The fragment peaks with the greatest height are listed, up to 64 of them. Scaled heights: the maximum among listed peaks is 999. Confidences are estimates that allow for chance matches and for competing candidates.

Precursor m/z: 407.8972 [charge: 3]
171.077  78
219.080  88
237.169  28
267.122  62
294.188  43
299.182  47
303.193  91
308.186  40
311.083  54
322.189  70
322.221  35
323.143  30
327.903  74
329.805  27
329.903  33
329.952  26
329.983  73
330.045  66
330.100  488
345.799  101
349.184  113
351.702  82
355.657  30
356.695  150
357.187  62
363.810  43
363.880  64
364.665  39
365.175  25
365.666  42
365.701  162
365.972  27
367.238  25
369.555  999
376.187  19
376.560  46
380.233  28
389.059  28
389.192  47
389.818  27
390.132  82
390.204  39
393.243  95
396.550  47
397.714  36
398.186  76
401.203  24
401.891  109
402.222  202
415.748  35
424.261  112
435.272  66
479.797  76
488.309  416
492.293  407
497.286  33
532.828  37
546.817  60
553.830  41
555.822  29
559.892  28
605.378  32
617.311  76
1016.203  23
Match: DMKNKLGIFR (0.99)
Formula: C54H92N16O14S
Calculated monoisotopic mass: 1220.6700 Da
Intensity explained: 56%
Bond coverage: 8 of 9
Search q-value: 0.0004
Source protein: Regulator of G-protein signaling 3 (RGS3, P49796)
Location: 1030-1039
Organism: Homo sapiens
Residues whose order the peaks leave open: F9-R10
Ion assignments: 219.080 -> a2, 303.193 -> y5^2, 322.189 -> y2, 356.695 -> b6-18^2, 357.187 -> b6-17^2, 365.701 -> b6^2, 367.238 -> y6^2, 369.555 -> y9^3, 401.891 -> prec-18^3, 402.222 -> prec-17^3, 415.748 -> y7-17^2, 424.261 -> y7^2, 435.272 -> y3, 479.797 -> y8-17^2, 488.309 -> y8^2, 492.293 -> y4, 553.830 -> y9^2, 605.378 -> y5, 617.311 -> b5

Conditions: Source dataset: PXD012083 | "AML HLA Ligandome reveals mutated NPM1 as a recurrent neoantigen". Species: Homo sapiens. Sample conditions: material: peripheral blood mononuclear cells; clinical group: acute myeloid leukemia; extract: HLA-bound peptides (immunoprecipitation). Digestion protocol: none (no protease). Note that fragmentation was by CID.